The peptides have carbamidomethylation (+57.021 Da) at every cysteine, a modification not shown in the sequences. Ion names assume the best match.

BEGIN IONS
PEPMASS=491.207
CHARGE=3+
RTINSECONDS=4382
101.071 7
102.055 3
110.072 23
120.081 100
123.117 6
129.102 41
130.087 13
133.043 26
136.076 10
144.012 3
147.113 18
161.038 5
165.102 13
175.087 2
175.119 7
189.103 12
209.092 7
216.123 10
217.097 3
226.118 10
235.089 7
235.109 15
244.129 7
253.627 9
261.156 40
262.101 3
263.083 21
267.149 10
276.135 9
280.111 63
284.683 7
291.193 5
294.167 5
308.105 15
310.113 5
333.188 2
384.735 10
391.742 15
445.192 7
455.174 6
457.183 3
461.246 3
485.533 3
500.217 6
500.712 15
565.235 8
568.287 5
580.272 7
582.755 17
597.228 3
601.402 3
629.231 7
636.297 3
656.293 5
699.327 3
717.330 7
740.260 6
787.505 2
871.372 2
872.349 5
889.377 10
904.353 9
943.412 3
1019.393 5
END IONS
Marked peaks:
* 101.071 = immonium Q
* 110.072 = immonium H
* 120.081 = immonium F
* 129.102 = y1-H2O
* 130.087 = y1-NH3
* 133.043 = a1
* 147.113 = y1
* 244.129 = y2-NH3
* 261.156 = y2
* 276.135 = internal FQ
* 280.111 = a2
* 308.105 = b2
* 310.113 = internal GDH
* 445.192 = y8^2
* 455.174 = b3
* 457.183 = internal DHGF
* 485.533 = precursor-NH3^3
* 500.217 = y9-H2O^2
* 500.712 = y9-NH3^2
* 580.272 = y5
* 582.755 = y10^2
* 597.228 = b10-H2O^2
* 656.293 = y11^2
* 717.330 = y6
* 871.372 = y8-H2O
* 872.349 = y8-NH3
* 889.377 = y8
Ranked matches: {"CFFQGDHGFDNK": "99%"}
Modifications: only the fixed ones; Elemental formula: C65H86N18O20S; Intensity explained: 64%; Bond coverage: 8 of 11; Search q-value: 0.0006; Source protein: Autotaxin (Enpp2, Q9R1E6); Order not fixed by the main ion series: G5-D6, G8-D10

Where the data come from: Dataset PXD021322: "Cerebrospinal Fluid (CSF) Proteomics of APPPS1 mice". The specimen is from Mus musculus. Conditions of this sample: material: cerebrospinal fluid; time: adult. Proteins were digested with trypsin. Setup: Q Exactive, HCD.